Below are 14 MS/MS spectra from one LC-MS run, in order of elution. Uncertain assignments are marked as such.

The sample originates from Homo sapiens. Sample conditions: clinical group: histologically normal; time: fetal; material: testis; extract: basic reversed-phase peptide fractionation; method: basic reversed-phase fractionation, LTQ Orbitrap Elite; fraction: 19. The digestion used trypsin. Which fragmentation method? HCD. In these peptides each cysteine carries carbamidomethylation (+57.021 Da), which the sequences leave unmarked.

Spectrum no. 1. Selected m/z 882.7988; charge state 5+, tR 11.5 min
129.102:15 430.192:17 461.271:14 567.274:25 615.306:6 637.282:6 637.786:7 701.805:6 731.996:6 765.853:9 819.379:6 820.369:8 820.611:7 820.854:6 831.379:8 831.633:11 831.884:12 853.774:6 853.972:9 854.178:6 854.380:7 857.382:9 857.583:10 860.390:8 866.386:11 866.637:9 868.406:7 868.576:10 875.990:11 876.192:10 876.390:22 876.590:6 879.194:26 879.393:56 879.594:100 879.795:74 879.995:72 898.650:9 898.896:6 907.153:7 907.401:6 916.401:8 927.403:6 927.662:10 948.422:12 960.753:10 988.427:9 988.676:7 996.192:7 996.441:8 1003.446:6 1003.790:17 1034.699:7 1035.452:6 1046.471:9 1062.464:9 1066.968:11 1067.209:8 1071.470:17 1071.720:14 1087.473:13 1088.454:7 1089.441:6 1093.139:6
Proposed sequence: KGEDGKGN(+0.98)GEDGKEKGEDEKEEEDRKETGDGKENEDGKEK
ID confidence: good
Other candidates: none
Ion assignments: 879.594 = parent-NH3^5 iso1, 879.795 = parent-NH3^5 iso2, 879.995 = parent-NH3^5 iso3, 879.393 = parent-NH3^5, 879.194 = parent-H2O^5, 567.274 = y10++, 430.192 = b4, 129.102 = y1-H2O, 461.271 = y4, 948.422 = y8, 960.753 = y25+++, 765.853 = b15++, 1046.471 = y27+++, 860.390 = y22+++, 916.401 = b18++, 637.786 = b13++ iso1, 1088.454 = b11, 907.401 = b18-H2O++, 701.805 = b14++, 615.306 = b6, 1003.446 = y26+++, 637.282 = b13++, 1093.139 = b30+++, 819.379 = y7

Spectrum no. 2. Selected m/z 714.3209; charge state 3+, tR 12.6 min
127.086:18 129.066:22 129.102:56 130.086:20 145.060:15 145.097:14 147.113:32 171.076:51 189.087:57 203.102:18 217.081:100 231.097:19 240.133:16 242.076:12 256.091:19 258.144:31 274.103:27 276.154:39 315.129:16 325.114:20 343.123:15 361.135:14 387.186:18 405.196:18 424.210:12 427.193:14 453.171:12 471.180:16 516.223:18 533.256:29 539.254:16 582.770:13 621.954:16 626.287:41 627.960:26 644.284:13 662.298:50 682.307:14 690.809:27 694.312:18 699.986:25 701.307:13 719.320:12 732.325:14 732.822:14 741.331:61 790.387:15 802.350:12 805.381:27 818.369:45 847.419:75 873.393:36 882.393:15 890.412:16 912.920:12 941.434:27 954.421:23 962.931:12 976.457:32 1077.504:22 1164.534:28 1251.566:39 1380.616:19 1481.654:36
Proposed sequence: (+43.01)-TDGSQKTESSTEGKEQEEK
ID confidence: good
Other candidates: none
Ion assignments: 217.081 = internal ES, 847.419 = y7, 741.331 = y13++, 189.087 = internal ST, 129.102 = y1-H2O, 171.076 = internal ST-H2O, 662.298 = y5, 626.287 = y11++, 1251.566 = y11, 276.154 = y2, 1481.654 = y13, 147.113 = y1, 976.457 = y8, 258.144 = y2-H2O, 533.256 = y4, 1164.534 = y10, 941.434 = y17++, 805.381 = y14++, 690.809 = y12++, 627.960 = y17+++, 1077.504 = y9, 130.086 = y1-NH3, 231.097 = internal TE, 1380.616 = y12, 203.102 = y3++, 516.223 = y4-NH3, 405.196 = y3, 387.186 = y3-H2O, 539.254 = y9++, 145.060 = b1, 790.387 = y6, 732.822 = y13-NH3++, 732.325 = y13-H2O++, 582.770 = y10++, 644.284 = y5-H2O, 424.210 = y7++, 242.076 = b2-H2O, 912.920 = y16++

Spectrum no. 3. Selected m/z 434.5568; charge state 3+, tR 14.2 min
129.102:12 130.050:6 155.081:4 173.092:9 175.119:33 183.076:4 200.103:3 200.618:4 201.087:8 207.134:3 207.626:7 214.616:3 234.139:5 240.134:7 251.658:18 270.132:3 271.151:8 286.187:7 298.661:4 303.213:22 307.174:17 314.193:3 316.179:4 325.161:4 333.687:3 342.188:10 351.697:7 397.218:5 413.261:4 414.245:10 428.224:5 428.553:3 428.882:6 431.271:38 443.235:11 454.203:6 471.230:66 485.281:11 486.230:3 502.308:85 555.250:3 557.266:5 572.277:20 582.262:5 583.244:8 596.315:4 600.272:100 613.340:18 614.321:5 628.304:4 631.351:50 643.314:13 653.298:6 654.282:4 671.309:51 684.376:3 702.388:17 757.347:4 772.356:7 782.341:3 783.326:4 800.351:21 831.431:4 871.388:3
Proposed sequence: (+43.01)-ARAEEAEAQKR
ID confidence: firm
Other candidates: none
Ion assignments: 600.272 = b5, 502.308 = y4, 471.230 = b4, 671.309 = b6, 631.351 = y5, 431.271 = y3, 175.119 = y1, 303.213 = y2, 800.351 = b7, 572.277 = a5, 251.658 = y4++, 613.340 = y5-H2O, 307.174 = y5-H2O++, 702.388 = y6, 643.314 = a6, 443.235 = a4, 485.281 = y4-NH3, 414.245 = y3-NH3, 342.188 = b3, 173.092 = internal AE-CO, 201.087 = internal AE, 271.151 = b2, 583.244 = b5-NH3, 286.187 = y2-NH3, 351.697 = y6++, 207.626 = y3-NH3++, 772.356 = a7, 428.882 = parent-NH3+++, 454.203 = b4-NH3, 653.298 = b6-H2O, 614.321 = y5-NH3, 582.262 = b5-H2O, 654.282 = b6-NH3, 183.076 = internal AE-H2O, 783.326 = b7-NH3, 325.161 = b3-NH3, 316.179 = y5++, 413.261 = y3-H2O, 831.431 = y7, 871.388 = b8, 486.230 = internal RAEE, 428.553 = parent-H2O+++, 684.376 = y6-H2O, 200.103 = internal AQ, 782.341 = b7-H2O, 314.193 = a3

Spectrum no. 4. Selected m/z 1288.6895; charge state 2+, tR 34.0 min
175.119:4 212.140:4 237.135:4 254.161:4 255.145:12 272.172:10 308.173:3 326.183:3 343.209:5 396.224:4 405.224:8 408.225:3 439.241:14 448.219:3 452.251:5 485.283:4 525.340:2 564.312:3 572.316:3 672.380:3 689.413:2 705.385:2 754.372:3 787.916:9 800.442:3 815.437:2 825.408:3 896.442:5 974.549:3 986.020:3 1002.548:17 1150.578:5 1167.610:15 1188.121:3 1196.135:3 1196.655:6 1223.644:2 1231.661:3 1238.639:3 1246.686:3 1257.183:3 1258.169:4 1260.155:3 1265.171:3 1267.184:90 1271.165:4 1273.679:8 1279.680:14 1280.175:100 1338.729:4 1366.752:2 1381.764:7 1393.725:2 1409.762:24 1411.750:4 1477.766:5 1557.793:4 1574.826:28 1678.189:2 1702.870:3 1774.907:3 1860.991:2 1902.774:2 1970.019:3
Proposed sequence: (+43.01)-AAPRPAPVAQPPAAAPPSAVGSSAAAPR
ID confidence: firm
Other candidates: none
Ion assignments: 1280.175 = parent-NH3++, 1574.826 = y18, 1409.762 = b15, 1002.548 = b10, 1167.610 = y13, 1279.680 = parent-H2O++, 439.241 = b4, 255.145 = a3, 272.172 = y2, 787.916 = y18++, 1381.764 = a15, 1196.655 = b12, 452.251 = internal PPSAV, 1150.578 = y13-NH3, 1477.766 = y17, 343.209 = y3, 1557.793 = y18-NH3, 254.161 = y2-H2O, 1338.729 = b14, 396.224 = internal PVAQ, 485.283 = y5, 175.119 = y1, 408.225 = internal PPAAA, 1702.870 = y19, 1196.135 = y26++, 1970.019 = y22, 326.183 = y3-NH3, 564.312 = internal PAPVAQ, 974.549 = a10, 1231.661 = y27++, 1238.639 = y14, 572.316 = y6, 705.385 = b15++, 1860.991 = b20, 815.437 = y9

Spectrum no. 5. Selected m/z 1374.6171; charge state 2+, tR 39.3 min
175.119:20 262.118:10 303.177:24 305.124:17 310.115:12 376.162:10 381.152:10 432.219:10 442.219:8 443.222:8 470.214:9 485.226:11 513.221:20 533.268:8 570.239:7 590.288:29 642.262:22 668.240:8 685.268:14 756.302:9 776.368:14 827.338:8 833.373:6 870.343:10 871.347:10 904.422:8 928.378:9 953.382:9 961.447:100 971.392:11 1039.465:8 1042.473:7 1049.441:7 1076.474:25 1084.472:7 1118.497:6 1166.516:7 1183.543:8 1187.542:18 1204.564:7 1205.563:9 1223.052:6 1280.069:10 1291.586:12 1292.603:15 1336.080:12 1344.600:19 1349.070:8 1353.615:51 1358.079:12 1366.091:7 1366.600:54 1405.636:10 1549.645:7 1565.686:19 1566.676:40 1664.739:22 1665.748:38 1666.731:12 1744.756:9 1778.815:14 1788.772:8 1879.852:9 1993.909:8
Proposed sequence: (+43.01)-FNAHGDANTIVCNSKDGGAWGTEQR
ID confidence: firm
Other candidates: none
Ion assignments: 961.447 = y9, 1665.748 = y15 iso1, 590.288 = y5, 1076.474 = y10, 303.177 = y2, 1664.739 = y15, 513.221 = b4, 175.119 = y1, 1565.686 = y14, 1187.542 = y11-NH3, 305.124 = b2, 776.368 = y6, 685.268 = b6, 310.115 = internal HGD, 1291.586 = y12, 485.226 = a4, 971.392 = b9, 381.152 = internal AHGD, 871.347 = b8 iso1, 1405.636 = y13, 432.219 = y3, 376.162 = b3, 870.343 = b8, 756.302 = b7, 1205.563 = y11 iso1, 953.382 = b9-H2O, 533.268 = y4, 904.422 = y8, 668.240 = b6-NH3, 1183.543 = b11, 1084.472 = b10, 1166.516 = b11-NH3, 570.239 = b5, 1204.564 = y11, 1366.091 = parent-NH3++, 1118.497 = y21++

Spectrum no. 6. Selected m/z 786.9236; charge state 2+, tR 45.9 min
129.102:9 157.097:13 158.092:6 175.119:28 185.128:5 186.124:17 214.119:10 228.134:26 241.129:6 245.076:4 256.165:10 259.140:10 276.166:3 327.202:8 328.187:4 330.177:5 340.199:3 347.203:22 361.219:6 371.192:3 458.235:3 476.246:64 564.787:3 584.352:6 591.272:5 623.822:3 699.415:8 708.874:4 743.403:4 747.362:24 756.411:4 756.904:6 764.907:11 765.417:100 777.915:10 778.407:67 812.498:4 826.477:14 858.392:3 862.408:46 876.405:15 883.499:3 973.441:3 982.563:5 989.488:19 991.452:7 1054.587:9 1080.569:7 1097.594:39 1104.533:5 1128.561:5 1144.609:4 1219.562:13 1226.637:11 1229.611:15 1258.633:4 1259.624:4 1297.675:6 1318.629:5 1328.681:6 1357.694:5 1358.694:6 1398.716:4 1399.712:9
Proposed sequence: (+43.01)-LAVTRLEGVDEATR
ID confidence: firm
Other candidates: none
Ion assignments: 778.407 = parent-NH3++, 476.246 = y4, 1097.594 = b10, 175.119 = y1, 228.134 = b2, 747.362 = y7, 347.203 = y3, 989.488 = y9, 876.405 = y8, 1229.611 = y11-NH3, 826.477 = b7, 157.097 = b1, 1226.637 = b11, 259.140 = y2-NH3, 777.915 = parent-H2O++, 129.102 = a1, 1399.712 = y13-NH3, 327.202 = b3, 1080.569 = b10-NH3, 1328.681 = y12-NH3, 1297.675 = b12, 158.092 = y1-NH3, 584.352 = b5, 591.272 = y5, 330.177 = y3-NH3, 982.563 = b9, 1128.561 = y10-NH3, 245.076 = internal DE, 1398.716 = b13, 708.874 = y13++, 883.499 = b8, 623.822 = y11++, 458.235 = y4-H2O, 276.166 = y2, 564.787 = y10-NH3++, 858.392 = y8-H2O

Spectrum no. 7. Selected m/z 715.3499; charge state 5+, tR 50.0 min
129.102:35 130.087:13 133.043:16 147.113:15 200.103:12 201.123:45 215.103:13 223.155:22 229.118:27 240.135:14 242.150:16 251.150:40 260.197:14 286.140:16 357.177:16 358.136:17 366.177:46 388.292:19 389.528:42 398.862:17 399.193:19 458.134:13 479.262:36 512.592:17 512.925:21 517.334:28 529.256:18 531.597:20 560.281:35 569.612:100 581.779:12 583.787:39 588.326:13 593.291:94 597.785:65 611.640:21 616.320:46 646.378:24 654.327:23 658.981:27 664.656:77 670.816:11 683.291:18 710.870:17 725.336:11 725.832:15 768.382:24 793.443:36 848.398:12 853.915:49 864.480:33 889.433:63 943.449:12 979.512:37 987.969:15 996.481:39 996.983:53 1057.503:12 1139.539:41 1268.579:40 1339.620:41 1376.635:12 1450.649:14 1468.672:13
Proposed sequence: HIDIHPENTHILDGNAVDLQAECDAFEEKIK selected as M+1
ID confidence: good
Other candidates: none
Ion assignments: 569.612 = b15+++, 593.291 = b16+++, 664.656 = b18+++, 597.785 = b10++, 889.433 = b16++, 996.983 = b18++ iso1, 853.915 = b15++, 366.177 = b3, 616.320 = b5, 201.123 = internal ID-CO, 1339.620 = y11, 1139.539 = y9, 1268.579 = y10, 251.150 = b2, 996.481 = b18++, 979.512 = y8, 793.443 = y6, 479.262 = b4, 129.102 = y1-H2O, 864.480 = y7, 517.334 = y4, 229.118 = internal ID, 768.382 = b13++, 646.378 = y5, 654.327 = b11++, 223.155 = a2, 512.925 = b13+++ iso1, 531.597 = b14+++, 388.292 = y3, 399.193 = b10+++ iso1, 529.256 = b9++, 710.870 = b12++, 512.592 = b13+++, 398.862 = b10+++, 358.136 = internal DGNA, 357.177 = internal DLQ, 242.150 = internal LQ, 286.140 = internal LDG, 133.043 = imm(C(cam)), 147.113 = y1, 725.832 = y12-NH3++, 987.969 = b18-NH3++, 1450.649 = y12-NH3, 240.135 = b4++, 260.197 = y2, 215.103 = internal VD, 130.087 = y1-NH3, 588.326 = a5, 848.398 = y14++, 1057.503 = b9, 200.103 = internal QA, 725.336 = y12-H2O++

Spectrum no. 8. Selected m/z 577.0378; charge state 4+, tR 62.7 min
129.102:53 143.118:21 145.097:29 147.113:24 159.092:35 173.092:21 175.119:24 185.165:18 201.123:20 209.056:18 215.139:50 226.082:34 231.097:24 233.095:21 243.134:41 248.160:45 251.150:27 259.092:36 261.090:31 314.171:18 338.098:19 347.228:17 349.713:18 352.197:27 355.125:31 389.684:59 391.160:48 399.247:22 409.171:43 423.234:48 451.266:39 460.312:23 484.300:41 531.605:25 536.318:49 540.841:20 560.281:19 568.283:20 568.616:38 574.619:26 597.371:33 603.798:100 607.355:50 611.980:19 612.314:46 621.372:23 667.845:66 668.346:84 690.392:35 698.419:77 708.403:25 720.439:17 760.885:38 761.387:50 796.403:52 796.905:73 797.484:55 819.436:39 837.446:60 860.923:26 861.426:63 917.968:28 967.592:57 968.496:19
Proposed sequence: ENEVLEAWKSLLDACESRR
ID confidence: firm
Other candidates: none
Ion assignments: 603.798 = y10++, 668.346 = y11++ iso1, 796.905 = y13++ iso1, 667.845 = y11++, 389.684 = y6++, 796.403 = y13++, 761.387 = y12++ iso1, 760.885 = y12++, 159.092 = imm(W), 226.082 = b2-H2O, 355.125 = b3-H2O, 860.923 = y14++, 175.119 = y1, 560.281 = y9++, 611.980 = y15+++, 314.171 = internal LEA

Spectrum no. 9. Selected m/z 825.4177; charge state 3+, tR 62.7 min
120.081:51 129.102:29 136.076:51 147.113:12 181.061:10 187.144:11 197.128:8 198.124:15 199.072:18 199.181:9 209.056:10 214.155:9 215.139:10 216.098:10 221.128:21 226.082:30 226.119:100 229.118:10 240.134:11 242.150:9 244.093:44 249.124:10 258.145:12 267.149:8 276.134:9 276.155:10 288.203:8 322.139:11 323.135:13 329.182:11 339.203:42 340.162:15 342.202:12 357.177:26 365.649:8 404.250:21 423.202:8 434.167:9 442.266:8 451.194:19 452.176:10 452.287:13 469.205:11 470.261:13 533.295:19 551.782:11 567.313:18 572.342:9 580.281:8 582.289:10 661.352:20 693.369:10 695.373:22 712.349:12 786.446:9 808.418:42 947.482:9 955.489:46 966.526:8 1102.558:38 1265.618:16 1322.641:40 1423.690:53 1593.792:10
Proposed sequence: ENPQLLDAGITGYFFFQEKEK
ID confidence: firm
Other candidates: none
Ion assignments: 226.119 = internal PQ, 1423.690 = y11, 136.076 = imm(Y), 120.081 = imm(F), 955.489 = y7, 244.093 = b2, 339.203 = internal PQL, 808.418 = y6, 1322.641 = y10, 1102.558 = y8, 226.082 = b2-H2O, 129.102 = y1-H2O, 357.177 = internal LDAG, 695.373 = b6, 404.250 = y3, 661.352 = y5, 533.295 = y4, 451.194 = b4-H2O, 567.313 = internal PQLLD, 1265.618 = y9, 340.162 = internal NPQ, 198.124 = internal PQ-CO, 323.135 = b3-H2O, 470.261 = internal QLLD, 452.287 = internal PQLL, 258.145 = y2-H2O, 147.113 = y1, 712.349 = y11++, 342.202 = internal LLD, 187.144 = internal IT-CO, 322.139 = internal TGY, 469.205 = b4, 551.782 = y8++, 329.182 = internal GITG, 1593.792 = y13, 582.289 = b5, 452.176 = b4-NH3, 216.098 = a2, 229.118 = internal LD, 276.155 = y2, 215.139 = internal IT, 242.150 = internal QL, 276.134 = internal FQ, 214.155 = internal QL-CO, 267.149 = y4++, 197.128 = internal IT-H2O, 423.202 = internal FFQ

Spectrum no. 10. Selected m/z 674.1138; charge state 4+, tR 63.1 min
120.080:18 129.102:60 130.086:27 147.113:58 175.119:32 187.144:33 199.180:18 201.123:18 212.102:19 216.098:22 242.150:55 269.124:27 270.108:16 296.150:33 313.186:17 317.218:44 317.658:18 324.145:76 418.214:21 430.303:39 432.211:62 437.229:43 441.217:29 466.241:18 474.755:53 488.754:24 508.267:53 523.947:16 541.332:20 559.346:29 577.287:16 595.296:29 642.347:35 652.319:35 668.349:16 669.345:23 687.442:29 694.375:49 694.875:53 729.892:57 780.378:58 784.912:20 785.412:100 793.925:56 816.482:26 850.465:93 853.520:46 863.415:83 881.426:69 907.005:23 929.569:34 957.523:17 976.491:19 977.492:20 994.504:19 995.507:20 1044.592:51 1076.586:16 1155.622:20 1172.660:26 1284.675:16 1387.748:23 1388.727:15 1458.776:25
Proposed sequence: HWIASGQTLLQASQQDLEKELGIK
ID confidence: firm
Other candidates: none
Ion assignments: 785.412 = y14-NH3++, 850.465 = y15++, 863.415 = b8-H2O, 324.145 = b2, 881.426 = b8, 432.211 = b8-H2O++, 129.102 = y1-H2O, 147.113 = y1, 780.378 = b7, 729.892 = y13++, 793.925 = y14++, 242.150 = internal LQ, 508.267 = b4, 694.875 = y12++ iso1, 1044.592 = y9, 694.375 = y12++, 317.218 = y3, 437.229 = b3, 430.303 = y4, 642.347 = y11-NH3++, 652.319 = b6, 929.569 = y8, 296.150 = a2, 595.296 = b5, 687.442 = y6, 441.217 = b8++, 559.346 = y5, 130.086 = y1-NH3, 1172.660 = y10, 816.482 = y7, 1458.776 = y13, 488.754 = b9-H2O++, 907.005 = y16++, 1387.748 = y12, 216.098 = internal SQ, 541.332 = y5-H2O, 977.492 = b9-NH3, 1155.622 = y10-NH3, 784.912 = y14-H2O++, 995.507 = b9 iso1, 976.491 = b9-H2O, 994.504 = b9, 317.658 = b6-H2O++, 313.186 = internal LQA, 957.523 = y17++, 577.287 = b5-H2O

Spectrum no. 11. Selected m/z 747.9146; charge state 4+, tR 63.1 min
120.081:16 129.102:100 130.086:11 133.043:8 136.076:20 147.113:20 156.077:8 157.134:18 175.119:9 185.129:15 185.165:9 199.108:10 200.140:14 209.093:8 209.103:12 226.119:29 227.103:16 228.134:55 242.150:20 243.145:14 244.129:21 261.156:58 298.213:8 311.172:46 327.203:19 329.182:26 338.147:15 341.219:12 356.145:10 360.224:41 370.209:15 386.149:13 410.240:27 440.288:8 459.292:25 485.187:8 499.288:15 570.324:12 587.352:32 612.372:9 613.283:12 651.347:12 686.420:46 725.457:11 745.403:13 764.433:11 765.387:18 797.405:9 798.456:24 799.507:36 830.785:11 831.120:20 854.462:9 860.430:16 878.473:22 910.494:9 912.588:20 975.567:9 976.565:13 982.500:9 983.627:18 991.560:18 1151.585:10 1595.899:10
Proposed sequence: (+43.01)-ALTVAHELLCNKPEEEKALLVQVVNK
ID confidence: firm
Other candidates: none
Ion assignments: 129.102 = y1-H2O, 261.156 = y2, 228.134 = b2, 311.172 = b3-H2O, 686.420 = y6, 360.224 = y3, 799.507 = y7, 587.352 = y5, 410.240 = b4-H2O, 329.182 = b3, 459.292 = y4, 798.456 = y14++, 878.473 = b8, 244.129 = y2-NH3, 912.588 = y8, 147.113 = y1, 831.120 = y21+++ iso1, 327.203 = internal VQV, 765.387 = b7, 983.627 = y9, 991.560 = b9, 157.134 = internal AL-CO, 227.103 = internal PE, 499.288 = b5, 185.129 = internal AL, 338.147 = internal AHE, 200.140 = a2, 243.145 = y2-H2O, 613.283 = internal PEEEK, 570.324 = y5-NH3, 341.219 = internal LVQ, 209.103 = internal AH, 830.785 = y21+++, 130.086 = y1-NH3, 356.145 = internal PEE, 1151.585 = b10, 199.108 = internal PE-CO, 1595.899 = y14, 854.462 = y22+++, 612.372 = y11-NH3++, 209.093 = internal PE-H2O, 485.187 = internal PEEE, 133.043 = imm(C(cam)), 298.213 = internal ALL, 440.288 = internal LVQV

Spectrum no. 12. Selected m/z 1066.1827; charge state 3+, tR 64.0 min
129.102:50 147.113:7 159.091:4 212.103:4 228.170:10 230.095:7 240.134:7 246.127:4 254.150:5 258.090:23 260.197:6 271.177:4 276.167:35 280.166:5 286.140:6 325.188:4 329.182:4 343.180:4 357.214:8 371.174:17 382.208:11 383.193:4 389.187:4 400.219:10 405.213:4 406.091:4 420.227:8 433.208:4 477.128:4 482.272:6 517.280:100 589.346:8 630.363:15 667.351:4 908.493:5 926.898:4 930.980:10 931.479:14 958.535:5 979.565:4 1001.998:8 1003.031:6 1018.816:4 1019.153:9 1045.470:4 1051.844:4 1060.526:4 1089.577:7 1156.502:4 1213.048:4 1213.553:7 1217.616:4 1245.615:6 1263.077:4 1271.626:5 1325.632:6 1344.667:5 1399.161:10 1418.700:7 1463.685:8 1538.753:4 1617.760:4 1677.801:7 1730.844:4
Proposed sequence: (+43.01)-VKEFCENLSADCRENVIMSQILPCIK
ID confidence: good
Other candidates: none
Ion assignments: 517.280 = y4, 129.102 = y1-H2O, 371.174 = internal LPC, 630.363 = y5, 931.479 = y15++ iso1, 382.208 = b3-H2O, 930.980 = y15++, 1399.161 = y23++, 400.219 = b3, 1019.153 = y25+++ iso1, 420.227 = y3, 1463.685 = y24++, 147.113 = y1, 1089.577 = y9, 1325.632 = y22++, 260.197 = y2, 1245.615 = y21++, 958.535 = y8, 254.150 = b2-NH3, 1018.816 = y25+++, 1045.470 = b8-H2O, 329.182 = internal SQI, 405.213 = internal KEF, 383.193 = b3-NH3, 271.177 = b2

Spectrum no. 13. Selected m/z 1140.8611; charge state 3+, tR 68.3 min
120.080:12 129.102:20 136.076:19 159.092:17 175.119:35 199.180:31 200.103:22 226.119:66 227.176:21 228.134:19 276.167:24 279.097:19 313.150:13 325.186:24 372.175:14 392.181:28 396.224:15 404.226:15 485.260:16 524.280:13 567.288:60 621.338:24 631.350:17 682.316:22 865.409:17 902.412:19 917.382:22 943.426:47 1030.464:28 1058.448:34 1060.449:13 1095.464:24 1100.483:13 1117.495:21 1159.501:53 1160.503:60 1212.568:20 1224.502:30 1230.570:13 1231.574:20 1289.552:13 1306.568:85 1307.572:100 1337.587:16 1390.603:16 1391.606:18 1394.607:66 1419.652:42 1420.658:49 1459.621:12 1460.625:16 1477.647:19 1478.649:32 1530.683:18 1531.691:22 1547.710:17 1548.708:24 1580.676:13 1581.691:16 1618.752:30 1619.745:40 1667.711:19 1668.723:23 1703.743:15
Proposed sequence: YDLLDCHISICSPQVAQLFTDNFDYQTR selected as M+1
ID confidence: fair
Other candidates: YDLLDCHISICSPQ(+0.98)VAQLFTDNFDYQTR - speculative
A deamidated peptide is hard to tell from a heavier isotope of the unmodified one.
Ion assignments (first sequence): 1307.572 = y10 iso1, 1306.568 = y10, 226.119 = internal PQ, 1160.503 = y9 iso1, 567.288 = y4, 1159.501 = y9, 1420.658 = y11 iso1, 943.426 = y7, 1419.652 = y11, 1619.745 = y27-H2O++, 175.119 = y1, 1058.448 = y8, 1478.649 = b12 iso1, 199.180 = internal LL-CO, 1618.752 = y13, 392.181 = b3, 1030.464 = b8, 325.186 = internal PQV, 276.167 = y2, 1548.708 = y12 iso1, 917.382 = b7, 1531.691 = y12-NH3 iso1, 682.316 = y5, 200.103 = internal AQ, 1117.495 = b9, 227.176 = internal LL, 1212.568 = b10-H2O, 1477.647 = b12, 279.097 = b2, 228.134 = internal QV, 136.076 = imm(Y), 1530.683 = y12-NH3, 1391.606 = b11 iso1, 1547.710 = y12, 1390.603 = b11, 1460.625 = b12-H2O iso1, 396.224 = internal PQVA, 404.226 = y3, 1289.552 = y10-NH3, 313.150 = internal SPQ, 524.280 = internal PQVAQ, 120.080 = imm(F), 1459.621 = b12-H2O

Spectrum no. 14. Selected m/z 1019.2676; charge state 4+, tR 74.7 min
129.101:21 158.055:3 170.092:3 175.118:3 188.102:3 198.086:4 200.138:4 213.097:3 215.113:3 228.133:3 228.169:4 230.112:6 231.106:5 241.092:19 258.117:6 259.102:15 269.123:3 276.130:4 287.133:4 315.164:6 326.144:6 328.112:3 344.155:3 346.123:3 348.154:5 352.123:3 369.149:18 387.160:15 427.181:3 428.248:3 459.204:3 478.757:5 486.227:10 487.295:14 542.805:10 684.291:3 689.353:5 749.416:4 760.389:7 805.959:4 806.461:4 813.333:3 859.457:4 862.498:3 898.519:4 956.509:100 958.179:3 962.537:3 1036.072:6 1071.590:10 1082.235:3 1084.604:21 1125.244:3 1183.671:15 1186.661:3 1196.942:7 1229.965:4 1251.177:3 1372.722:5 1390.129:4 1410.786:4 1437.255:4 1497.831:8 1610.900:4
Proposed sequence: (+43.01)-GGTQVDTEIEEKDEETKAFEALLSNIVKPVASDIQAR
ID confidence: firm
Other candidates: none
Ion assignments: 956.509 = y9, 1084.604 = y10, 241.092 = b3-H2O, 369.149 = b4-H2O, 1183.671 = y11, 259.102 = b3, 387.160 = b4, 487.295 = y4, 1071.590 = y20++, 542.805 = y10++, 486.227 = b5, 1497.831 = y14, 760.389 = y7, 1196.942 = y32+++, 315.164 = internal LSN, 230.112 = internal TQ, 1036.072 = y19++, 478.757 = y9++, 689.353 = y6, 348.154 = internal AFE, 1372.722 = y25++, 231.106 = a3, 287.133 = internal GTQ, 1229.965 = y33+++, 200.138 = internal KA, 806.461 = y15++ iso1, 1410.786 = y13, 228.169 = internal VK, 859.457 = y8, 805.959 = y15++, 749.416 = y14++, 1610.900 = y15, 228.133 = internal QV, 269.123 = internal GTQ-H2O, 428.248 = internal LLSN, 962.537 = y18++, 175.118 = y1, 813.333 = b8-H2O, 958.179 = y26+++, 346.123 = internal DTE, 459.204 = internal DTEI, 328.112 = internal DTE-H2O, 684.291 = b7-H2O, 158.055 = b2, 862.498 = y16++